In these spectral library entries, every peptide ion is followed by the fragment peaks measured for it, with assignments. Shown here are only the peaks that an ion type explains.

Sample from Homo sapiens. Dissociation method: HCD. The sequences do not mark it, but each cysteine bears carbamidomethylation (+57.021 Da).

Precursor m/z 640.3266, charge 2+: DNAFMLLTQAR
120.081 81 imm. F
158.093 35 y(1)-17
175.120 162 y(1)
202.083 39 a(2)
212.068 90 b(2)-18
213.052 39 b(2)-17
230.078 999 b(2)
246.157 80 y(2)
273.120 47 a(3)
283.105 51 b(3)-18
301.115 698 b(3)
333.159 45 int(NAF)
374.215 80 y(3)
431.156 57 b(4)-17
475.262 497 y(4)
570.336 63 y(5)-18
588.348 615 y(5)
701.434 627 y(6)
814.466 65 y(7)-18
832.474 712 y(7)
979.542 329 y(8)
1050.578 77 y(9)
P(correct): 0.99

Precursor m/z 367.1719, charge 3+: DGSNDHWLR
110.072 380 imm. H
145.061 240 a(2)
158.093 69 y(1)-17
159.092 138 imm. W
173.056 192 b(2)
175.119 487 y(1)
225.098 75 int(DH-28)
253.094 172 int(DH)
271.177 53 y(2)-17
288.203 398 y(2)
296.152 25 int(HW-28)
306.175 575 y(4)^2
324.145 54 int(HW)
354.684 86 y(5)-18^2
363.688 236 y(5)^2
457.258 72 y(3)-17
474.283 999 y(3)
611.343 523 y(4)
726.366 150 y(5)
P(correct): 0.90

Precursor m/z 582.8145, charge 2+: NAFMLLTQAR
120.081 626 imm. F
158.093 492 a(2)
175.120 198 y(1)
186.088 265 b(2)
230.113 34 int(TQ)
246.157 65 y(2)
251.122 162 int(FM-28)
279.118 100 int(FM)
305.163 35 a(3)
315.147 176 b(3)-18
316.129 229 b(3)-17
333.157 782 b(3)
357.192 31 y(3)-17
374.215 68 y(3)
464.198 30 b(4)
475.265 588 y(4)
570.338 126 y(5)-18
571.322 38 y(5)-17
588.348 775 y(5)
683.421 108 y(6)-18
701.432 999 y(6)
832.473 907 y(7)
979.535 442 y(8)
P(correct): 0.99

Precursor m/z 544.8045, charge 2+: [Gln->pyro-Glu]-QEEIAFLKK
120.082 72 imm. F
129.103 451 y(1)-18
130.087 120 y(1)-17
147.114 194 y(1)
185.129 21 int(IA)
191.118 28 int(AF-28)
213.088 123 a(2)
215.140 59 int(EI-28)
219.114 90 int(AF)
223.072 23 b(2)-18
241.083 400 b(2)
242.188 169 int(LK)
243.135 30 int(EI)
257.199 73 y(2)-18
258.183 30 y(2)-17
275.209 330 y(2)
303.704 12 y(5)^2
314.172 22 int(EIA)
332.199 108 int(IAF)
342.131 70 a(3)
352.116 75 b(3)-18
360.247 45 y(6)^2
370.127 432 b(3)
388.294 198 y(3)
389.258 12 int(FLK)
415.762 126 y(7)-18^2
424.768 33 y(7)^2
445.284 20 int(IAFL)
455.216 217 a(4)
460.296 20 int(AFLK)
465.201 53 b(4)-18
480.283 11 y(8)-18^2
483.211 278 b(4)
535.367 395 y(4)
535.803 85 precursor-18^2
536.237 31 b(5)-18
554.248 290 b(5)
606.401 999 y(5)
719.484 276 y(6)
830.515 49 y(7)-18
848.525 103 y(7)
P(correct): 0.99

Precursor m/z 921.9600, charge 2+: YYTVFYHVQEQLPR
110.072 64 imm. H
120.081 110 imm. F
136.076 301 imm. Y
173.129 67 int(TV-28)
175.119 66 y(1)
201.124 72 int(TV)
255.145 85 y(2)-17
265.118 45 int(YT)
272.172 260 y(2)
283.144 44 int(FY-28)
299.139 414 a(2)
301.129 60 int(YH)
311.140 51 int(FY)
327.134 372 b(2)
348.193 72 int(TVF)
385.256 99 y(3)
410.170 485 b(3)-18
428.182 396 b(3)
448.198 84 int(FYH)
499.256 56 a(4)
503.776 244 y(8)^2
509.241 220 b(4)-18
511.255 64 int(YTVF)
513.316 191 y(4)
527.250 67 b(4)
585.308 99 y(9)^2
642.359 161 y(5)
646.326 68 a(5)
656.307 97 b(5)-18
658.842 191 y(10)^2
674.319 57 b(5)
708.376 108 y(11)^2
758.901 249 y(12)^2
770.416 551 y(6)
819.369 47 b(6)-18
840.432 73 y(13)^2
869.484 597 y(7)
912.959 82 precursor-18^2
913.455 120 precursor-17^2
974.443 114 b(7)
989.513 44 y(8)-17
1006.544 999 y(8)
1045.510 52 a(8)
1073.510 79 b(8)
1169.608 760 y(9)
1316.678 725 y(10)
1415.744 128 y(11)
1516.793 162 y(12)
P(correct): 0.99

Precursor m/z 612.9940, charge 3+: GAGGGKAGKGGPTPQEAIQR
101.071 167 a(2)
129.066 215 b(2)
175.119 99 y(1)
186.123 87 int(GK)
199.108 64 int(PT)
243.109 67 b(4)
303.173 52 y(2)
371.207 54 b(10)^2
421.229 642 y(7)^2
481.257 57 b(7)-18
487.296 190 y(4)
489.761 100 b(13)-18^2
547.292 51 b(14)^2
568.785 68 y(11)-17^2
593.987 82 y(19)^3
606.991 183 precursor-18^3
607.320 249 precursor-17^3
616.341 164 y(5)
705.375 203 y(14)^2
744.391 158 y(6)
798.429 105 b(11)
826.461 76 y(17)^2
841.451 999 y(7)
854.959 334 y(18)^2
942.487 93 y(8)
996.528 80 b(13)
1039.555 80 y(9)
1153.594 85 y(11)
P(correct): 0.99